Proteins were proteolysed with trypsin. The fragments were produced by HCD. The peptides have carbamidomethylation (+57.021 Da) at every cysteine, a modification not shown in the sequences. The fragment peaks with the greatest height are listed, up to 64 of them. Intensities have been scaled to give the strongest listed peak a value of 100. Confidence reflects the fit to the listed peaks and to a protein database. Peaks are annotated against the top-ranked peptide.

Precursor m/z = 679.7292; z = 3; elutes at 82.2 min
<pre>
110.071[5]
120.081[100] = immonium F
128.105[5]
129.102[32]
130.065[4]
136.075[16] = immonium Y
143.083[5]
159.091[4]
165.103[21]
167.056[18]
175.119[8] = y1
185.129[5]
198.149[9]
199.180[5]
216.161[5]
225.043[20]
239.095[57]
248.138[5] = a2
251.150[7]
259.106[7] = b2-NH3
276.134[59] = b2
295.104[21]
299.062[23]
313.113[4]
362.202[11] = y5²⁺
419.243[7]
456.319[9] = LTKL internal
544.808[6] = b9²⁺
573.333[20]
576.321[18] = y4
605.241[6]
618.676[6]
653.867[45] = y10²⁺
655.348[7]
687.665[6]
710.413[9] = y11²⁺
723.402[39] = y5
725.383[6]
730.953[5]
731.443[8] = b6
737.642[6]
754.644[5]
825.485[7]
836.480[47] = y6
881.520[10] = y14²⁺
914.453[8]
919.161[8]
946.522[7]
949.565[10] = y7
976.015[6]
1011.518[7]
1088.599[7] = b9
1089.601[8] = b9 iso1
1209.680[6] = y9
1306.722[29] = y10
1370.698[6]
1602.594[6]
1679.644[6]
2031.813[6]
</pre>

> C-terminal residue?
Arginine (R).

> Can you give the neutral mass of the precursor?
Multiplying (m/z − 1.00728) by 3 gives a neutral mass of 2036.166 Da.

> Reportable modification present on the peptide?
No modifications to list.

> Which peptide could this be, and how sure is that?
#1 FQLTKLPPYLIFCIKR (confident, 99%)